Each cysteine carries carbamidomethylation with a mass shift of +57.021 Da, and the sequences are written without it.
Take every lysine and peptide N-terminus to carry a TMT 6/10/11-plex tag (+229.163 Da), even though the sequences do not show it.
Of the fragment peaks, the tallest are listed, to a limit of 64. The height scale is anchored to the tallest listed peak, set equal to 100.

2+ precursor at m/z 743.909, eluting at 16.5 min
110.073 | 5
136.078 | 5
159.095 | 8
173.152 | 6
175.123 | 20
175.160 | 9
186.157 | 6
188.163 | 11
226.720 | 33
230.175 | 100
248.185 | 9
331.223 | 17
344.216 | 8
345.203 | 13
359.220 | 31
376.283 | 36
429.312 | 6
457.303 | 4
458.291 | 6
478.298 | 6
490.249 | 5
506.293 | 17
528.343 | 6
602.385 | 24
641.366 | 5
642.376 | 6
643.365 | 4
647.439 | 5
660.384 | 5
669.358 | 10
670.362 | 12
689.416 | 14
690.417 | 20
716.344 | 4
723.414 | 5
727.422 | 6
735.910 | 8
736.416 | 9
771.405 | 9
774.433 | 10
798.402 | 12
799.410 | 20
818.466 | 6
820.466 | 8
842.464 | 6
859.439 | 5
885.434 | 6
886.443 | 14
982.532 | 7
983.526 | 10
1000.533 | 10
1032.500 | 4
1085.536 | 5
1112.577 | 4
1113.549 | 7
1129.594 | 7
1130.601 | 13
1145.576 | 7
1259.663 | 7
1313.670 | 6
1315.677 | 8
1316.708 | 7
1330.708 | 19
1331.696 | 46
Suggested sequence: EFYESPEK (prob. 0.99)
PTMs: only the fixed ones
Molecular formula: C63[13C]8H105N11[15N]2O21
Theoretical neutral mass: 1485.7757 Da
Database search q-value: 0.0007
Residues whose order the peaks leave open: P6-E7
Marked peaks: Imm-Y 136.08; whole tag 230.18; a(1) 331.22; b(1) 359.22; y(1) 376.28; a(2) 478.30; b(2) 506.29; y(3) 602.39; a(3) 641.37; b(3) 669.36; y(4) 689.42; b(4) 798.40; y(5) 818.47; b(5) 885.43

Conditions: Species sampled: Arabidopsis thaliana. The enzyme used for digestion was trypsin. Spectra were recorded on Q Exactive using HCD fragmentation.